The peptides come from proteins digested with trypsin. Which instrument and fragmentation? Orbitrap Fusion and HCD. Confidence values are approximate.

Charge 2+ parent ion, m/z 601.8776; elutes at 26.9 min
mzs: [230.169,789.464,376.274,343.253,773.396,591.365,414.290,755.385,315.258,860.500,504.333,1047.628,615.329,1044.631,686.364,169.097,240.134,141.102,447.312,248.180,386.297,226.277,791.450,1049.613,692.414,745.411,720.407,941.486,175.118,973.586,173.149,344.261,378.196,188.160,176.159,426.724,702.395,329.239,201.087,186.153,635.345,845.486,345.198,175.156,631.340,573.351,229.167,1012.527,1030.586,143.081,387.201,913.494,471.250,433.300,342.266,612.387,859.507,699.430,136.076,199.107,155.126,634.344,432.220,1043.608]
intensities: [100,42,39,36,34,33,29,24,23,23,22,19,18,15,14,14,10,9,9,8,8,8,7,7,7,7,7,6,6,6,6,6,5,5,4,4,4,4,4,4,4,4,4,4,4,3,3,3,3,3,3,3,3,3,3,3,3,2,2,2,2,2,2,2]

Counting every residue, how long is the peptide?
The peptide has 7 residues.

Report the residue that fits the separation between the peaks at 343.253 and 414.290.
The gap amounts to 71.037; the matching residue is alanine (A) at residue mass 71.037.

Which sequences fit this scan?
(tmt)-LAPTSQK(tmt) [almost certain]

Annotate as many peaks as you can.
376.27 [y1] | 504.33 [y2] | 591.37 [y3] | 692.41 [y4] | 789.46 [y5] | 860.50 [y6] | 343.25 [b1] | 414.29 [b2] | 612.39 [b4] | 573.35 [y3-H2O] | 315.26 [a1] | 386.30 [a2] | 230.17 [whole tag]

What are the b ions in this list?
b1, b2 and b4.

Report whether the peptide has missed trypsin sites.
None present.